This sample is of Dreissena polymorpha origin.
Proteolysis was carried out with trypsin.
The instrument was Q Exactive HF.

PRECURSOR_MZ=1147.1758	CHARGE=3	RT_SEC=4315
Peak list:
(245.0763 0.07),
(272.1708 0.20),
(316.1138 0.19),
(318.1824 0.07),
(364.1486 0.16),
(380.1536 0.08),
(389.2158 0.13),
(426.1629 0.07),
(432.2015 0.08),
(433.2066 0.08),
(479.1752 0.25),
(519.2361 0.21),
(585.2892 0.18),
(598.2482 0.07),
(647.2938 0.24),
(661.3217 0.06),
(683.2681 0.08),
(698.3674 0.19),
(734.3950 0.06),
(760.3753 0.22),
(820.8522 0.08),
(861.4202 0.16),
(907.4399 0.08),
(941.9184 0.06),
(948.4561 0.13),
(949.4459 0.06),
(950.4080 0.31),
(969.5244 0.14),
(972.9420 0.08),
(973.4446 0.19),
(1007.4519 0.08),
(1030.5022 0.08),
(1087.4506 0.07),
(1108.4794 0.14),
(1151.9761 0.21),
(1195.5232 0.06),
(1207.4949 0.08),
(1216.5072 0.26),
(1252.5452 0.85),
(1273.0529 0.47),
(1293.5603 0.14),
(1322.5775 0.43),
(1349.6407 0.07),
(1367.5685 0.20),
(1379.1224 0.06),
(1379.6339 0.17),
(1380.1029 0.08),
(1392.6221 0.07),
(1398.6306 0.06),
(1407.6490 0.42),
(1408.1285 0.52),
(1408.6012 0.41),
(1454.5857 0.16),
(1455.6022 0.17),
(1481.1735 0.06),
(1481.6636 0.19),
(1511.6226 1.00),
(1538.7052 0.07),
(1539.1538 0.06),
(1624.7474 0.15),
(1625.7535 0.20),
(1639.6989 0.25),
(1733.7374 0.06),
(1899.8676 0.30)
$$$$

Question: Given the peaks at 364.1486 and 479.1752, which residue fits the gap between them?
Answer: The gap comes to 115.0266. The residue that fits is aspartate (D), residue mass 115.0269.

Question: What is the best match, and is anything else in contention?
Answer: YAEDFGLVLEEC(+57.02)NPYKGSDGSC(+57.02)STLQSC(+57.02)PR
Match confidence: 90%

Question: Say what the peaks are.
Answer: {"245.08": "int(ED)", "272.17": "y2", "316.11": "int(AED)", "318.18": "int(FGL)", "364.15": "b3", "389.22": "int(PYK)", "432.20": "y3", "433.21": "int(DFGL)", "479.18": "b4", "519.24": "y4", "647.29": "y5", "683.27": "b6", "760.38": "y6", "861.42": "y7", "941.92": "y17-NH3 2+", "948.46": "y8", "950.41": "y17 2+", "1007.45": "y18 2+", "1087.45": "y19 2+", "1108.48": "y9", "1151.98": "y20 2+", "1195.52": "y10", "1207.49": "y21-H2O 2+", "1216.51": "y21 2+", "1252.55": "y11", "1273.05": "y22 2+", "1322.58": "y23 2+", "1367.57": "y12", "1379.12": "y24 2+", "1379.63": "y24 2+ 13C", "1398.63": "y25-H2O 2+", "1407.65": "y25 2+", "1408.60": "b12-H2O", "1454.59": "y13", "1481.17": "y26 2+", "1481.66": "y26 2+ 13C", "1511.62": "y14", "1538.71": "y27 2+", "1639.70": "y15", "1899.87": "y17"}